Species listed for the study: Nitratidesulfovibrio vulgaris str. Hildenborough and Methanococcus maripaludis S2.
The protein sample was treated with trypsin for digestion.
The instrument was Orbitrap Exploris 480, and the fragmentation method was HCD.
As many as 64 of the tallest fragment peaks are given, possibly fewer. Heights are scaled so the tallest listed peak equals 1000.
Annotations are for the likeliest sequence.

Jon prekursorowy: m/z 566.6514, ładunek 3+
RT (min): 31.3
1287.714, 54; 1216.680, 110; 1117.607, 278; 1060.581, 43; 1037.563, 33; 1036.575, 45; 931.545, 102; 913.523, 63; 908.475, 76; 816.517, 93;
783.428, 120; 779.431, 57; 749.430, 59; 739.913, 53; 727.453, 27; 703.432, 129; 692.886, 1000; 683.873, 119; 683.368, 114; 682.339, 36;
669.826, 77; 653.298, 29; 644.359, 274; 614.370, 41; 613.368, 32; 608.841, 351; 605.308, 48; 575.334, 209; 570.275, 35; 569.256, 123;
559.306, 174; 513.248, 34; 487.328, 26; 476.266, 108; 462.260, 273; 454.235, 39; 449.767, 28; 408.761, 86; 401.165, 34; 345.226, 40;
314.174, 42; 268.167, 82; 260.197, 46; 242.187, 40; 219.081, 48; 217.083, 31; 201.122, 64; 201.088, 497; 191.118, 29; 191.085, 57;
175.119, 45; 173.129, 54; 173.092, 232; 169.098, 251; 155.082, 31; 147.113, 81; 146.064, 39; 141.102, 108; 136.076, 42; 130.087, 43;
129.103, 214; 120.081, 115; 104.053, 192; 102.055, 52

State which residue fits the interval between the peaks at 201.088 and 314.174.
With a residue mass of 113.084, leucine or isoleucine (L/I) matches the gap of 113.086.

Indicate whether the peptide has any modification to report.
No modification to report.

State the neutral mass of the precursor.
1696.932 Da, obtained as 3 × (m/z − 1.00728).

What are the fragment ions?
102.055  E immonium
104.053  M immonium
141.102  internal PA-28
169.098  internal PA
173.092  a2
175.119  y1
201.088  b2
242.187  internal IK
268.167  internal PAV
314.174  b3
345.226  y3
401.165  internal VGED
408.761  y7^2
462.260  y13^3
476.266  y4
559.306  y10^2
569.256  internal PAVGED
575.334  y5
608.841  y11^2
644.359  y12^2
692.886  y13^2
703.432  y6
749.430  y14^2
816.517  y7
913.523  y8-18
931.545  y8
1060.581  y9
1117.607  y10
1216.680  y11
1287.714  y12

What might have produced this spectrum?
AEIPAVGEDIKVMGLR - 99%